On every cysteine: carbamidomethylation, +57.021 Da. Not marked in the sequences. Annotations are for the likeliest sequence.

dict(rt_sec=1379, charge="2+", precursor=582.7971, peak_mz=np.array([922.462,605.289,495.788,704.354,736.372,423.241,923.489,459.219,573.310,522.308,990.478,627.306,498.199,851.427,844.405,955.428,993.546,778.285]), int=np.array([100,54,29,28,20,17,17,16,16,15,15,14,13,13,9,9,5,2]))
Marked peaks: y_5 (605.289), y_6 (704.354), y_7 (851.427), y_8 (922.462), b_9 (990.478), y_4-NH3 (459.219)
Suggested sequence: ELAFVEETAR
Reliability: 99%
Other possibilities: none
Elemental formula: C51H81N13O18; Calculated mass: 1163.5823 Da; Precursor mass error: -2.2 ppm; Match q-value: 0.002; Precursor neutral mass: 1163.580 Da

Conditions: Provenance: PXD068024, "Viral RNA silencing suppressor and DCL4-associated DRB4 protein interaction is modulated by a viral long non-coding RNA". Species sampled: Nicotiana benthamiana. Conditions of this sample: material: leaf; treatment: TurboID-EYFP-p14 (bait); extract: streptavidin enrichment of biotinylated proteins; dose: 200 µM biotin; time: 40 h post-infiltration plus 6 h biotin; method: timsTOF Pro 2, DDA. Digestion enzyme: trypsin.